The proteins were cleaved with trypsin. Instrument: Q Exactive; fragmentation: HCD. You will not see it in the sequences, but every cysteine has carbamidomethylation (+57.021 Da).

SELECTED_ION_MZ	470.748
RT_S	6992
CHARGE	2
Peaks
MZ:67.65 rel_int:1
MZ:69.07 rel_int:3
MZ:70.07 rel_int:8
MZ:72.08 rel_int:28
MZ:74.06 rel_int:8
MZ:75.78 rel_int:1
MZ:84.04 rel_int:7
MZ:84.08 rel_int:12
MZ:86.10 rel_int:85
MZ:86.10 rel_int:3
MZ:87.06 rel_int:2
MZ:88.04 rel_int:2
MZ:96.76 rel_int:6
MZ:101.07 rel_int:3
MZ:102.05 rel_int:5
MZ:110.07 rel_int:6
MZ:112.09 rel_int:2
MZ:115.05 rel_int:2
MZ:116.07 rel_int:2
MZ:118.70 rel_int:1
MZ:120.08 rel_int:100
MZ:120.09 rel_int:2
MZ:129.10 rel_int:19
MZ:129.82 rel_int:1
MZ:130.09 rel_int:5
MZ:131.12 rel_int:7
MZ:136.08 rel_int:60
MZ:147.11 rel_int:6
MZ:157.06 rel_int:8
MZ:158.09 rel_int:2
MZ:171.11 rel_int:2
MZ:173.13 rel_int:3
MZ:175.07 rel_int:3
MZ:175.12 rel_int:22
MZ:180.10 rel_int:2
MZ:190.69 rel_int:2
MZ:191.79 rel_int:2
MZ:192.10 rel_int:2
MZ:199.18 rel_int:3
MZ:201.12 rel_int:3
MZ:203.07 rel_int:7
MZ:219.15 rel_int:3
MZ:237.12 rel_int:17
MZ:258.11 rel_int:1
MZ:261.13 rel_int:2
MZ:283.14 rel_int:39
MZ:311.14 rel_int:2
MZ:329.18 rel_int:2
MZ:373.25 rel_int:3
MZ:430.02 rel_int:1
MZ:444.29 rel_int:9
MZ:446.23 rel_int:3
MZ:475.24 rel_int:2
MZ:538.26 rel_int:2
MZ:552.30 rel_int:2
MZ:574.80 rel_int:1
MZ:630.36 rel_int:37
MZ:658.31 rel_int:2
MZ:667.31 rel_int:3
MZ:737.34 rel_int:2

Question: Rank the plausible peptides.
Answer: FYGEAVVR (prob. 0.95)

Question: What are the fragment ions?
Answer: 175.12: y1, 373.25: y3, 444.29: y4, 630.36: y6, 311.14: b2, 667.31: b6, 158.09: y1-17, 283.14: a2, 171.11: int AV, 258.11: int GEA, 72.08: V immonium, 84.04: E-18 immonium, 102.05: E immonium, 112.09: R-17 immonium, 120.08: F immonium, 136.08: Y immonium